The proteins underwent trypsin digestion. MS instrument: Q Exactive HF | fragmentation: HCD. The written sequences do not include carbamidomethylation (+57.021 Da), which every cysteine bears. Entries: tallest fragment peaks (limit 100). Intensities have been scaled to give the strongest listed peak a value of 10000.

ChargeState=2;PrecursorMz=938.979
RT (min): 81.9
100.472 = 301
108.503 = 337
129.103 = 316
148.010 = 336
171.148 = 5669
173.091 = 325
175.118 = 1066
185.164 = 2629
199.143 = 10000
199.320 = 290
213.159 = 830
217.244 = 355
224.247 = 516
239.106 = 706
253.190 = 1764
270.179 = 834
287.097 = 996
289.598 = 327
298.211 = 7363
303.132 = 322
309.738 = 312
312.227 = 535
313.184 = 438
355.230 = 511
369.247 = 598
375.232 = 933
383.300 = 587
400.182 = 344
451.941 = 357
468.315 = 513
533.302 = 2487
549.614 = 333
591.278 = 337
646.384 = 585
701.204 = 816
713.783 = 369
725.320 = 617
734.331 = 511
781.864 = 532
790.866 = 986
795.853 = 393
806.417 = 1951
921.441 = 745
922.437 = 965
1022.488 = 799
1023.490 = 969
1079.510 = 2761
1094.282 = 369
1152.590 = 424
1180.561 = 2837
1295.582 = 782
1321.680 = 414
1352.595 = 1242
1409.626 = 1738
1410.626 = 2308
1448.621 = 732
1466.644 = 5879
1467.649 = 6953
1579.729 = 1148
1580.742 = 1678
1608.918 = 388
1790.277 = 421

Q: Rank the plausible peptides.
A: VVVIGGGDTGTDCIGTSIR
Probability correct: 0.99

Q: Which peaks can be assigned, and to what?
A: 171.15 a2 | 175.12 y1 | 185.16 int. VI-CO | 199.14 b2 | 213.16 int. VI | 270.18 int. VIG | 287.10 int. GGGD | 298.21 b3 | 312.23 int. VVI | 369.25 int. VVIG | 375.23 y3 | 468.32 b5 | 533.30 y5 | 646.38 y6 | 725.32 y15-NH3(2+) | 806.42 y7 | 921.44 y8 | 1022.49 y9 | 1023.49 y9 M+1 | 1079.51 y10 | 1180.56 y11 | 1295.58 y12 | 1352.60 y13 | 1409.63 y14 | 1410.63 y14 M+1 | 1466.64 y15 | 1467.65 y15 M+1 | 1579.73 y16 | 1580.74 y16 M+1

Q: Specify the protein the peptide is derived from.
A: Glutamate synthase 1 [NADH], chloroplastic (GLT1, Q9LV03, Arabidopsis thaliana), residues 1991 to 2009 (not unique: other genes encoding it, 3).